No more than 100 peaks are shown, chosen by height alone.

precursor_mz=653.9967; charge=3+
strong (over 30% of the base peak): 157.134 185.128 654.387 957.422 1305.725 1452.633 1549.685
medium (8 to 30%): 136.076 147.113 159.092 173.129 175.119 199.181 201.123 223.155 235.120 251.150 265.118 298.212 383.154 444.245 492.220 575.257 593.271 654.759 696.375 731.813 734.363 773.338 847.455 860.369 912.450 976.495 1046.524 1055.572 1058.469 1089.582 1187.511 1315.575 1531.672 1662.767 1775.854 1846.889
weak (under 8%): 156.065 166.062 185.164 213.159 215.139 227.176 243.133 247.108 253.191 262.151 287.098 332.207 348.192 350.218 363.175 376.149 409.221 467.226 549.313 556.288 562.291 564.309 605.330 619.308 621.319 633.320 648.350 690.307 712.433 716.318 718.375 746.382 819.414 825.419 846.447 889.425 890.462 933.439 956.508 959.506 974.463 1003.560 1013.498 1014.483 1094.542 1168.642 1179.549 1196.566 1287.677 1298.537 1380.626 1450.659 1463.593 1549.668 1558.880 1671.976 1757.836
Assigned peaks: 175.119 -> y1, 262.151 -> y2, 409.221 -> y3, 556.288 -> y4, 716.318 -> y5, 773.338 -> y6, 860.369 -> y7, 957.422 -> y8, 1058.469 -> y9, 1187.511 -> y10, 1315.575 -> y11, 1452.633 -> y12, 1549.685 -> y13, 1662.767 -> y14, 1775.854 -> y15, 1846.889 -> y16, 185.128 -> b2, 298.212 -> b3, 1003.560 -> b9, 1298.537 -> y11-NH3, 1531.672 -> y13-H2O, 1757.836 -> y15-H2O, 157.134 -> a2, 199.181 -> internal LL-CO, 227.176 -> internal LL, 235.120 -> internal PH, 363.175 -> internal PHQ, 492.220 -> internal PHQE, 593.271 -> internal PHQET
Proposed peptides:
#1 LALLPHQETPSGC[Carbamidomethyl]FFSR - confident, 99%
Modified residues: carbamidomethylation on C13
Calculated mass: 1958.9673 Da
Precursor mass error: +0.5 ppm
Bond coverage: 16 of 16
Neutral mass: 1958.968 Da
Stretches of unproven order: none

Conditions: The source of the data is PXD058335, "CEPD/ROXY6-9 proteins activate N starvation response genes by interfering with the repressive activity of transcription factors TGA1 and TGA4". The biological source of the sample is Arabidopsis thaliana. Sample conditions: strain: Col-0; material: root; treatment: biotin 150 µM, 1 h; extract: streptavidin pull-down of biotinylated proteins. Protein cleavage by trypsin. The instrument was Q Exactive HF. Where isotope peaks gave a fragment's charge, it was converted to its singly charged m/z.